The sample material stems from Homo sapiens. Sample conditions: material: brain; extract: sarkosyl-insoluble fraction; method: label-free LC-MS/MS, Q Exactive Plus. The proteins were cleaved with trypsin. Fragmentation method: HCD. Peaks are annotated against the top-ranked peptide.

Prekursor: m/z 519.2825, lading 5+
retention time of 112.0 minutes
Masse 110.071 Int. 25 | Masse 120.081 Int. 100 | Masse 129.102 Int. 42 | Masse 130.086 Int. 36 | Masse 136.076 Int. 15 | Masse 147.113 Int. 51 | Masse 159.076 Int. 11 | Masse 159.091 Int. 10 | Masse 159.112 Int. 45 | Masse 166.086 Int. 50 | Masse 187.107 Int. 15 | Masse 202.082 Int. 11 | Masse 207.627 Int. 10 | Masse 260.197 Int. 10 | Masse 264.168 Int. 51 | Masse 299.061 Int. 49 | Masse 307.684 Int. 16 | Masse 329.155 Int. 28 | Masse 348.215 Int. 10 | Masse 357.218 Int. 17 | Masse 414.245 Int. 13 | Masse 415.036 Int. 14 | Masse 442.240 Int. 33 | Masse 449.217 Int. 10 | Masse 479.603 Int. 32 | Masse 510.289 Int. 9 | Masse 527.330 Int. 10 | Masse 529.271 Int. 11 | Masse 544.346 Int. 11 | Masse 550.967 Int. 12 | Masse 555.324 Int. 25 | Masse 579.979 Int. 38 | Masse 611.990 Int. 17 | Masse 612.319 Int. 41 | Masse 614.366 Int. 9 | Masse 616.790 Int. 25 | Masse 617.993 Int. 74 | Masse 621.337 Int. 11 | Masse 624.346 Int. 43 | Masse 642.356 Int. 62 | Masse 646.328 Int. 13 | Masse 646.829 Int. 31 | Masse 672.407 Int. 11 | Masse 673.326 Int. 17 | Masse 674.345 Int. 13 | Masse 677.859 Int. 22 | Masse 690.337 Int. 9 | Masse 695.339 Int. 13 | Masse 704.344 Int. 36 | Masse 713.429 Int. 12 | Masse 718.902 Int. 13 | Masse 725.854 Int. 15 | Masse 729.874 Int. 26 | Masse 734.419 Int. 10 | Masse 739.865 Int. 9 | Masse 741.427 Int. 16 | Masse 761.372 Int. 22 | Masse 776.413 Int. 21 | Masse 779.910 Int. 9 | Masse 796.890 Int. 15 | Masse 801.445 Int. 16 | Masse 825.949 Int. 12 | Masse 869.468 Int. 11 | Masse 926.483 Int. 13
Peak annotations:
- y1+, 147.11
- y2+, 260.20
- y6+, 544.35
- y7+, 672.41
- y8+, 801.45
- y14++, 718.90
- y14+++, 479.60
- y15++, 776.41
- y16++, 825.95
- y16+++, 550.97
- y17++, 869.47
- y17+++, 579.98
- y18++, 926.48
- y18+++, 617.99
- b3+, 329.16
- b4+, 442.24
- b5+, 555.32
- b6+, 642.36
- b7+, 741.43
- y1-H2O+, 129.10
- y1-NH3+, 130.09
- b6-H2O+, 624.35
- a4+, 414.25
- a5+, 527.33
- a7+, 713.43
- int AS, 159.08
- int SV-CO, 159.11
- int SV, 187.11
- int NS, 202.08
- immonium H, 110.07
Rank 1: GDRIISVNSVDLRAASHEQAAAALK
Estimated confidence: very strong, 99%
Other candidates: none
Backbone bonds with an ion: 14 of 24; Taxon: Homo sapiens; Residues whose order the peaks leave open: G1-R3, L12-H17